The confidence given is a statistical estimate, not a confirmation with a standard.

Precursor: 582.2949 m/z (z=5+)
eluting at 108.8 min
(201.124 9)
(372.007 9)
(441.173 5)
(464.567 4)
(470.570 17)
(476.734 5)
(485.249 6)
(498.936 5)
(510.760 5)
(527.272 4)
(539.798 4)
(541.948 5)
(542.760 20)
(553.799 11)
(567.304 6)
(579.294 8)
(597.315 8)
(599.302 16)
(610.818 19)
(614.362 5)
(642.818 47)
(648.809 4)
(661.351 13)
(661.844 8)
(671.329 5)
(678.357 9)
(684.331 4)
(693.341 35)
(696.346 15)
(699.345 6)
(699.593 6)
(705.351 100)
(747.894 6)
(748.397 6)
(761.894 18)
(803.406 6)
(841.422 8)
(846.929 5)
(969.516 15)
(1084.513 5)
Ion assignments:
705.351 b12²⁺
642.818 y10²⁺
693.341 y11²⁺
542.760 y8²⁺
610.818 y10-CH4SO²⁺
761.894 b13²⁺
470.570 b12³⁺
599.302 y9²⁺
696.346 b12-H2O²⁺
553.799 b9²⁺
201.124 internal SL
678.357 y5
841.422 y6
597.315 b10²⁺
579.294 y4
567.304 y9-CH4SO²⁺
803.406 b14-H2O²⁺
485.249 y7²⁺
541.948 b14³⁺
476.734 y7-NH3²⁺
510.760 y8-CH4SO²⁺
441.173 internal HSTD
846.929 b15-H2O²⁺
1084.513 y8
614.362 y5-CH4SO
684.331 y11-H2O²⁺
Best hit: LLRFQSSHHSTDITSLDQYVERM[Oxidation]K
Certainty: 0.99
Mods: oxidation on M23
Molecular formula: C125H199N37O41S
Theoretical neutral mass: 2906.4345 Da
Precursor error: +1.2 ppm
Matched intensity: 80%
Bonds covered: 11 of 23
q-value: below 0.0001
Protein's organism: Mus musculus
Measured neutral mass: 2906.438 Da
Stretches of unproven order: L1-H9, T11-D12, E21-K24

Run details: In terms of species, the sample is from Mus musculus. Sample details: material: primary hepatocytes; genotype: liver-specific Cluh knockout. Protease for the digest: trypsin. Instrument = Q Exactive; fragmentation = HCD.